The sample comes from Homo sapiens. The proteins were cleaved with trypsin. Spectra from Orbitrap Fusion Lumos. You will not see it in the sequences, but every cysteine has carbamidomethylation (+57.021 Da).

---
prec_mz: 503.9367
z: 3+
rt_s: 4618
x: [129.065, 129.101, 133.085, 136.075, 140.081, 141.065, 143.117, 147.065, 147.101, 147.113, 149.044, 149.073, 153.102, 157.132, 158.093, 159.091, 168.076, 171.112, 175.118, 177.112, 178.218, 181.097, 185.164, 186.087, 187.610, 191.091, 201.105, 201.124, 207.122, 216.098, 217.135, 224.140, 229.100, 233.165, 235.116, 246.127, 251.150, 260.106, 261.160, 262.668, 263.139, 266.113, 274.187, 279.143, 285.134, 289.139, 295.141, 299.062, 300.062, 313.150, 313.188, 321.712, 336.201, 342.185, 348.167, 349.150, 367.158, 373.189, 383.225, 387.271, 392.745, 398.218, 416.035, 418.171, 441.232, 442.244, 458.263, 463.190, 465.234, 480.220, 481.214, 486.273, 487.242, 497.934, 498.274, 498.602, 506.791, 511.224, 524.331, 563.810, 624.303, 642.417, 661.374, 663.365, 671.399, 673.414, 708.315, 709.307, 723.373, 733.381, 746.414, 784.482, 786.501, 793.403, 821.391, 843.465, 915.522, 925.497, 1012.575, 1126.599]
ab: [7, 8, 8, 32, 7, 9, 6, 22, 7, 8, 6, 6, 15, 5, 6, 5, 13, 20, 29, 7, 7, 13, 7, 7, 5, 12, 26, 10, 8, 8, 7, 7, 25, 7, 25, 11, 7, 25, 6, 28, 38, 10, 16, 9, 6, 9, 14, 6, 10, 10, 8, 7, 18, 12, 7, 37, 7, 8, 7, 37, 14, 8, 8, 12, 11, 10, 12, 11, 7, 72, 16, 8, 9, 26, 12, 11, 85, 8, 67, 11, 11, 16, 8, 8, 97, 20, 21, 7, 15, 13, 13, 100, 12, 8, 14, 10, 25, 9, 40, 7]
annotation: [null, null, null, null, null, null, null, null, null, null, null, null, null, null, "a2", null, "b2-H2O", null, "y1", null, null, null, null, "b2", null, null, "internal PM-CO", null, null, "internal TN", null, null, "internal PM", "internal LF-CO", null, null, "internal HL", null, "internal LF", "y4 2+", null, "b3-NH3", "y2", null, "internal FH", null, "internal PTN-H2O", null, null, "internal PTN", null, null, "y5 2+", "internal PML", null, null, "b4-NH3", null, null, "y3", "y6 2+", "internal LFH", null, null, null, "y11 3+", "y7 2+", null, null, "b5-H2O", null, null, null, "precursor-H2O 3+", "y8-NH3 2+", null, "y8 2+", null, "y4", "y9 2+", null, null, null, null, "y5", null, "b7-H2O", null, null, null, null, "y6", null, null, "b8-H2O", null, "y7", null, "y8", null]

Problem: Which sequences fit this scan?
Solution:
- QGPTNPMLFHLVR | 99%